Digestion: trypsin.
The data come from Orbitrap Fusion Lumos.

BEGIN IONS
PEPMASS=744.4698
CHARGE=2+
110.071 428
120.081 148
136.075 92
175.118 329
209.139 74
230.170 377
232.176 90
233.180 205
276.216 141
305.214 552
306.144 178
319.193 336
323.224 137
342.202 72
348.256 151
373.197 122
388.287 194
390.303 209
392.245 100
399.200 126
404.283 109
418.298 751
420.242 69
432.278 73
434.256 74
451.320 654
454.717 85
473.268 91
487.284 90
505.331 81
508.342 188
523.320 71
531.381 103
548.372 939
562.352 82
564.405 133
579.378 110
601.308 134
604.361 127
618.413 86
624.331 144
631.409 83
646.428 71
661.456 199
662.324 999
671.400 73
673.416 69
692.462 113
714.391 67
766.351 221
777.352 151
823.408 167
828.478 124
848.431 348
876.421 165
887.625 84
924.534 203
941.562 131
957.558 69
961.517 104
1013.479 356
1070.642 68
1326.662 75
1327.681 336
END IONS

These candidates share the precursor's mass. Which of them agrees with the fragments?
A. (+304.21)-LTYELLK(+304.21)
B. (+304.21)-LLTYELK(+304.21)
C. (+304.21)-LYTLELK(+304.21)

Candidate B.

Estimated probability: 85%
Fragment ions: 136.075 immonium Y | 305.214 cleaved tag | 390.303 a1 | 418.298 b1 | 420.242 y4-NH3++ | 451.320 y1 | 531.381 b2 | 564.405 y2 | 924.534 b5 | 957.558 y5 | 1070.642 y6